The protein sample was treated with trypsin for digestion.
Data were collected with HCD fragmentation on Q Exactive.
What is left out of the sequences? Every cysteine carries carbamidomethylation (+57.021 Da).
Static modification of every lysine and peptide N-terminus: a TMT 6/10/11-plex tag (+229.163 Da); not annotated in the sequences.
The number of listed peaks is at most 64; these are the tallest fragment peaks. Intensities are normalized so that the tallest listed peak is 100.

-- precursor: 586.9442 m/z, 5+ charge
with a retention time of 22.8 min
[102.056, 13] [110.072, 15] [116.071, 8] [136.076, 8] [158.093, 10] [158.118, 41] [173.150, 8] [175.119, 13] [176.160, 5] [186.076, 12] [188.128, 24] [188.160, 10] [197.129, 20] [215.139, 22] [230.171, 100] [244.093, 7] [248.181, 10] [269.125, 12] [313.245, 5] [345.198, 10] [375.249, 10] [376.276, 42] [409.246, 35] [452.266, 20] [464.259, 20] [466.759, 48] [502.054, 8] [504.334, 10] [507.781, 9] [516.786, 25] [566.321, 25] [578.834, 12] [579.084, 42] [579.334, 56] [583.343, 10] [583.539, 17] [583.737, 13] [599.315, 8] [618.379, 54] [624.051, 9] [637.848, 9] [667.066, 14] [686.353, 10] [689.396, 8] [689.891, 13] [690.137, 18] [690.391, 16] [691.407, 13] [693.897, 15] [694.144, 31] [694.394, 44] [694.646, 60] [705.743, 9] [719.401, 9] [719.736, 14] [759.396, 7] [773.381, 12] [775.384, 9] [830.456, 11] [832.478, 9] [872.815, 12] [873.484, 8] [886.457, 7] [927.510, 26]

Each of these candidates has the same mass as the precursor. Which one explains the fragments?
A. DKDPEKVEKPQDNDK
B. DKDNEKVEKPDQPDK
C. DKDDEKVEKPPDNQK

Candidate C, DKDDEKVEKPPDNQK. Per candidate, the matched b and y ions number 3 for A, 3 for B and 11 for C.

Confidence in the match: 99%
Fragment matches: 230.171 intact tag | 618.379 y3 | 466.759 b4++ | 376.276 y1 | 409.246 b3++ | 927.510 y6 | 464.259 y6++ | 583.539 precursor-NH3^5 | 667.066 y11+++ | 583.737 precursor-NH3^5 isotope | 102.056 imm E | 830.456 y5 | 583.343 precursor-H2O^5 | 345.198 b1 | 504.334 y2 | 624.051 y10+++